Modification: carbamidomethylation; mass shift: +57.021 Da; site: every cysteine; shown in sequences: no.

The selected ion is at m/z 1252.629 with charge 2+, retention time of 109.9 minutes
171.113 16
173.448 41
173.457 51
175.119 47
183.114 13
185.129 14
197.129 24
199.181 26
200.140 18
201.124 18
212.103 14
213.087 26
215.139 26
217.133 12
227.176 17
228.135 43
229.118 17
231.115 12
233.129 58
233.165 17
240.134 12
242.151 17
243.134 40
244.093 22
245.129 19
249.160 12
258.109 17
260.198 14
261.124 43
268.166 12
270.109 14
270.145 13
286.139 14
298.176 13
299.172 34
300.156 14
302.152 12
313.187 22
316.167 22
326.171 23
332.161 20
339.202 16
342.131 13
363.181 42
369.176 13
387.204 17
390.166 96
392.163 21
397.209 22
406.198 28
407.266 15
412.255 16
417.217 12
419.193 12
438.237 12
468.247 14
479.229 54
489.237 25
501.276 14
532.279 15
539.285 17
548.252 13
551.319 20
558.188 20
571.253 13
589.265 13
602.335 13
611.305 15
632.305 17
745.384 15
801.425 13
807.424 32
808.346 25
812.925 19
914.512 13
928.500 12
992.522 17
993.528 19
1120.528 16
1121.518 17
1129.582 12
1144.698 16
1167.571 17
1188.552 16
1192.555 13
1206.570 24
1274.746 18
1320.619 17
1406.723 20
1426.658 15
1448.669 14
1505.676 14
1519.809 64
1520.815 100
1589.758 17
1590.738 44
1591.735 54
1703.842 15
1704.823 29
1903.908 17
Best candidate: KGTPFAAQIAAEQAAQIAMENGMR (probable, 90%)
Monoisotopic mass: 2503.2312 Da; Matched intensity: 14%; Cleavages seen: 8 of 23; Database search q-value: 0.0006; Protein: Small ribosomal subunit protein uS11 (rpsK, Q8RE42); Protein positions: 57-80; Observed mass: 2503.243 Da; Order not fixed by the main ion series: K1-A6, A7-Q8, E12-A14, A15-I17, A18-N21, G22-M23
Ion assignments: 175.119 -> y1; 270.145 -> b3-NH3; 363.181 -> y3; 602.335 -> b6; 801.425 -> b8; 808.346 -> y7; 914.512 -> b9; 1120.528 -> y10; 1448.669 -> y13; 1590.738 -> y15; 1591.735 -> y15 iso1; 1703.842 -> y16

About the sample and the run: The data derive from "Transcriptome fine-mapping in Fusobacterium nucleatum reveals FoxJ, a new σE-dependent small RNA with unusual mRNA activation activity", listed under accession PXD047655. organism=Fusobacterium nucleatum subsp. nucleatum ATCC 23726. Experimental condition: strain: ATCC 23726; material: cells; genome: NZ_CP028109.1. The peptides result from digestion with trypsin. MS2 spectra: HCD, acquired on Orbitrap Fusion.